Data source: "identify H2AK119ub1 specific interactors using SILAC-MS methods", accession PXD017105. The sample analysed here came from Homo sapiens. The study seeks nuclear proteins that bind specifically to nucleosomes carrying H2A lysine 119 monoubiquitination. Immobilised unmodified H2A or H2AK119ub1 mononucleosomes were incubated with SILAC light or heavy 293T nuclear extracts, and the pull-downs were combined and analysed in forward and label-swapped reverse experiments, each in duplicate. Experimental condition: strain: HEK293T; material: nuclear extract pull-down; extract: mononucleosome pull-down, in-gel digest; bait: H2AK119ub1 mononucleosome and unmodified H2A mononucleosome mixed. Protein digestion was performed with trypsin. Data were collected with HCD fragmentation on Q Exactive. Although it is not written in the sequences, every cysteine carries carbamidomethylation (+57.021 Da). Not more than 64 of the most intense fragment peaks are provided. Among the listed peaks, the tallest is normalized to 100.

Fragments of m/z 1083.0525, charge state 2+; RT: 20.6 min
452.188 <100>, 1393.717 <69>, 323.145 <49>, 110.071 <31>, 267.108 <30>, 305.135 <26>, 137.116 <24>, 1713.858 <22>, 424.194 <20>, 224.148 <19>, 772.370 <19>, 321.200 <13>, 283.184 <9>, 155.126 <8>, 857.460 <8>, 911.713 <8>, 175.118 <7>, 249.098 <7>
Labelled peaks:
- 110.071: immonium H
- 137.116: y1-18
- 155.126: y1
- 224.148: internal SK(+8)
- 249.098: internal HE-18
- 267.108: internal HE
- 283.184: y3
- 305.135: b3-18
- 321.200: internal PSK(+8)
- 323.145: b3
- 424.194: a4
- 452.188: b4
- 857.460: y18^2
- 1393.717: y15
First choice: GQHEPSK(+8)PPPAGETVTGGFGAK(+8)
Chance of being right: 60%
Lower-ranked matches: something else (prob. 40%)
Measured neutral mass: 2164.090 Da